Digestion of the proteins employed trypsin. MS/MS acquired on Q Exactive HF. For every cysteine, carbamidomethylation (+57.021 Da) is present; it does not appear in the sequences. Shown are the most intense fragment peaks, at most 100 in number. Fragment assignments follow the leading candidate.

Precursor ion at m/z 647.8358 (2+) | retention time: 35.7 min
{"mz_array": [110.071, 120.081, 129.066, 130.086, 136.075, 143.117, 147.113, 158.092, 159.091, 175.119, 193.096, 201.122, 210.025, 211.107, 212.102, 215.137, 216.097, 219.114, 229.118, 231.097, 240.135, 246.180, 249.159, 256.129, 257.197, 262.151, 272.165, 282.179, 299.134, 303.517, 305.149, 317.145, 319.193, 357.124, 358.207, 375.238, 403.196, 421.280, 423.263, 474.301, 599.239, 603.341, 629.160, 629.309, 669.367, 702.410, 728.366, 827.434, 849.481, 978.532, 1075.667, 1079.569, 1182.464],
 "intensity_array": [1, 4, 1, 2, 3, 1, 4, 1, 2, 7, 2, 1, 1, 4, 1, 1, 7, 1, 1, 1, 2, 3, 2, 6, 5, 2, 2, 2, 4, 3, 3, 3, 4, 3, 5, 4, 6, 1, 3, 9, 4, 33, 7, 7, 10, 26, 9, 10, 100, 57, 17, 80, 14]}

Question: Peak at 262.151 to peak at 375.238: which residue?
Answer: The observed gap, 113.087, agrees with the residue mass of leucine or isoleucine (L/I), 113.084.

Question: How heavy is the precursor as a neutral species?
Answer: By the relation M = (m/z − 1.00728) × 2, M is 1293.657 Da.

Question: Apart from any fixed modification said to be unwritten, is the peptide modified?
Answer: The answer is no.

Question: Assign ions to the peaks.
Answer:
- y1+, 175.119
- y2+, 262.151
- y3+, 375.238
- y4+, 474.301
- y5+, 603.341
- y6+, 702.410
- y7+, 849.481
- y8+, 978.532
- y9+, 1079.569
- b2+, 216.097
- b3+, 317.145
- y1-NH3+, 158.092
- y3-NH3+, 358.207
- b3-H2O+, 299.134
- internal IS, 201.122
- internal VE-H2O, 211.107
- internal VE, 229.118
- internal TE, 231.097
- immonium F, 120.081

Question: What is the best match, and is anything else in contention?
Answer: TNTEFVEVISR
ID confidence: confident, 99%